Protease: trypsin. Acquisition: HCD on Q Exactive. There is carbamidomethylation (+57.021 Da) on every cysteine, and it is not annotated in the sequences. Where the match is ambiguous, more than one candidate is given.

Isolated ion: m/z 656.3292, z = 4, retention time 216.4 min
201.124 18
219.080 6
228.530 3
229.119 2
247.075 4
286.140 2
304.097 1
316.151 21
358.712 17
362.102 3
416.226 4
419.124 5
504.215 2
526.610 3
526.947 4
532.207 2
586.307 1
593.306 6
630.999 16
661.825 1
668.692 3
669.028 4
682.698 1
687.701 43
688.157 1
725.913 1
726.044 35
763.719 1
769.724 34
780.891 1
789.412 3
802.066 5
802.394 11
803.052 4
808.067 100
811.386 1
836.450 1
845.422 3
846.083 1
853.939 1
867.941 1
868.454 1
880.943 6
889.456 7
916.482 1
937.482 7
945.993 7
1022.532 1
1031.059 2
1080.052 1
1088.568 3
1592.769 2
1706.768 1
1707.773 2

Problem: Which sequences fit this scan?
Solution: SLDMDGIIAEVRAQYEDIANRSR, probability 99%

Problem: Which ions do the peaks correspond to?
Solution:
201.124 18 b2
219.080 6 internal DM-28
228.530 3 ?
229.119 2 internal LD
247.075 4 internal DM
286.140 2 internal DGI
304.097 1 internal MDG
316.151 21 b3
358.712 17 y6^2+
362.102 3 internal DMD
416.226 4 y7^2+
419.124 5 internal DMDG
504.215 2 ?
526.610 3 y13^3+
526.947 4 y13^3+ isotope
532.207 2 ?
586.307 1 y5-17
593.306 6 y15^3+
630.999 16 y16^3+
661.825 1 y11^2+
668.692 3 y17^3+
669.028 4 y17^3+ isotope
682.698 1 ?
687.701 43 y18^3+
688.157 1 ?
725.913 1 ?
726.044 35 y19^3+
763.719 1 ?
769.724 34 y20^3+
780.891 1 y13-17^2+
789.412 3 y13^2+
802.066 5 ?
802.394 11 ?
803.052 4 ?
808.067 100 y21^3+
811.386 1 ?
836.450 1 ?
845.422 3 ?
846.083 1 ?
853.939 1 y14^2+
867.941 1 ?
868.454 1 ?
880.943 6 y15-17^2+
889.456 7 y15^2+
916.482 1 ?
937.482 7 y16-17^2+
945.993 7 y16^2+
1022.532 1 y18-17^2+
1031.059 2 y18^2+
1080.052 1 y19-17^2+
1088.568 3 y19^2+
1592.769 2 ?
1706.768 1 ?
1707.773 2 ?

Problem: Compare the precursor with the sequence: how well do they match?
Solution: The deviation from the calculated m/z of 656.3290 is +0.4 ppm.

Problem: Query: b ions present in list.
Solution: b2 and b3.

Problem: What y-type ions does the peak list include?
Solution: y6, y7, y11, y13, y14, y15, y16, y17, y18, y19, y20 and y21.

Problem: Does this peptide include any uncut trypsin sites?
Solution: The count is 2, after R12 and R21.